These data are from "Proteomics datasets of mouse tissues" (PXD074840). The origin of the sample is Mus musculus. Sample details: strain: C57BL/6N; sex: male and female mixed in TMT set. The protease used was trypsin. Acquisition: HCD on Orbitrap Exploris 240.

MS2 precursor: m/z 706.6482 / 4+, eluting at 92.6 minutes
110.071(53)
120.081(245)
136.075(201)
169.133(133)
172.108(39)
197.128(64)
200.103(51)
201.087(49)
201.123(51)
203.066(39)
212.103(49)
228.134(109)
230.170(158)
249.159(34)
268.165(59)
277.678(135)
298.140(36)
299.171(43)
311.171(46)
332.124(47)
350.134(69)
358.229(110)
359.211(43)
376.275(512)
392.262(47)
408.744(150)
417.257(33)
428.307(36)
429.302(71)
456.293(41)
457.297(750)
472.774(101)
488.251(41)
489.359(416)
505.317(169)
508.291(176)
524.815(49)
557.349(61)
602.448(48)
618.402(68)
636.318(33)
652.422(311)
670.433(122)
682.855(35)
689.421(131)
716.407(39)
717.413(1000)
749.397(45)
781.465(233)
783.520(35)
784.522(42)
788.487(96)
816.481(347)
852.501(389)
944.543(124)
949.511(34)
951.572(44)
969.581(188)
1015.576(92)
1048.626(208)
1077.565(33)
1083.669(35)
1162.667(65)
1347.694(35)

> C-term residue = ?
K, that is, lysine.

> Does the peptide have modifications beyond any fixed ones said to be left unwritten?
Reportable modification: yes; a TMT 6/10/11-plex tag on the N-terminus and a TMT 6/10/11-plex tag on K22.

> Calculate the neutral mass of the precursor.
First m/z − 1.00728, then × 4: 2822.564 Da.

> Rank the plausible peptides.
#1 [TMT6plex]-GAVPYVQAFDSLLANPVAEYLK[TMT6plex], very high, 99%

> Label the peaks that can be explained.
120.081: imm. F, 136.075: imm. Y, 169.133: VP-CO internal, 172.108: QA-CO internal, 197.128: VP internal, 200.103: QA internal, 201.087: AE internal, 201.123: SL internal, 203.066: DS internal, 212.103: NP internal, 228.134: VQ internal, 230.170: intact tag, 268.165: AVP internal, 299.171: VQA internal, 311.171: NPV internal, 332.124: FDS-H2O internal, 350.134: FDS internal, 358.229: b(2), 376.275: y(1), 429.302: a(3), 457.297: b(3), 488.251: PYVQ internal, 489.359: y(2), 524.815: y(7)++, 652.422: y(3), 689.421: a(5), 717.413: b(5), 781.465: y(4), 788.487: a(6), 816.481: b(6), 852.501: y(5), 944.543: b(7), 951.572: y(6), 1015.576: b(8), 1048.626: y(7)

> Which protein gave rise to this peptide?
Adenylyl cyclase-associated protein 1 (Cap1, P40124), residues 38 to 59.